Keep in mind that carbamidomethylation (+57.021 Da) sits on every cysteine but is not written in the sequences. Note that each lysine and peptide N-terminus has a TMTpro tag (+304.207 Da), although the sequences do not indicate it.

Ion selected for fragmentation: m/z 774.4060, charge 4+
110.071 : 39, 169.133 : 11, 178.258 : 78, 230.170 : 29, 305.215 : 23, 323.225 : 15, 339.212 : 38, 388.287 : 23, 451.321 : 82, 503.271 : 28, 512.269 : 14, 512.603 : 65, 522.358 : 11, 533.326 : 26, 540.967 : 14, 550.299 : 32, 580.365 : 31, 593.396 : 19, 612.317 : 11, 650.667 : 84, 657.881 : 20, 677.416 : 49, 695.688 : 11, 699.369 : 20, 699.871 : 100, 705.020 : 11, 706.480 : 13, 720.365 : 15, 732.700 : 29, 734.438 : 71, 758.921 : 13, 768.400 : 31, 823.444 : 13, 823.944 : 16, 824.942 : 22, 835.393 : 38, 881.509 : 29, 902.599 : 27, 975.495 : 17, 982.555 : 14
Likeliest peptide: NWDDMKHLWDYTFGPEK
Probability: 0.99
Chemical formula: C125[13C]21H211N27[15N]6O38S | Calculated mass: 3093.5840 Da | Matched intensity: 64% | Bond coverage: 12 of 16 | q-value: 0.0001 | Observed mass: 3093.595 Da
Peak labels:
110.071 : 39 (imm H), 169.133 : 11 (n/a), 178.258 : 78 (n/a), 230.170 : 29 (n/a), 305.215 : 23 (whole tag), 323.225 : 15 (n/a), 339.212 : 38 (y3++), 388.287 : 23 (n/a), 451.321 : 82 (y1), 503.271 : 28 (n/a), 512.269 : 14 (n/a), 512.603 : 65 (b7+++), 522.358 : 11 (n/a), 533.326 : 26 (n/a), 540.967 : 14 (n/a), 550.299 : 32 (b8+++), 580.365 : 31 (y2), 593.396 : 19 (n/a), 612.317 : 11 (n/a), 650.667 : 84 (b10+++), 657.881 : 20 (n/a), 677.416 : 49 (y3), 695.688 : 11 (n/a), 699.369 : 20 (n/a), 699.871 : 100 (b6++), 705.020 : 11 (b11+++), 706.480 : 13 (n/a), 720.365 : 15 (b3), 732.700 : 29 (n/a), 734.438 : 71 (y4), 758.921 : 13 (n/a), 768.400 : 31 (b7++), 823.444 : 13 (n/a), 823.944 : 16 (n/a), 824.942 : 22 (b8++), 835.393 : 38 (b4), 881.509 : 29 (y5), 902.599 : 27 (n/a), 975.495 : 17 (b10++), 982.555 : 14 (y6)

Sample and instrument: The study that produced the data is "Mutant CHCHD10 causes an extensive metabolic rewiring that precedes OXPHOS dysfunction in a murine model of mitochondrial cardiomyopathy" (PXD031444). The sample derives from Mus musculus. Cleaved with trypsin. MS2 spectra: HCD, acquired on Orbitrap Fusion Lumos.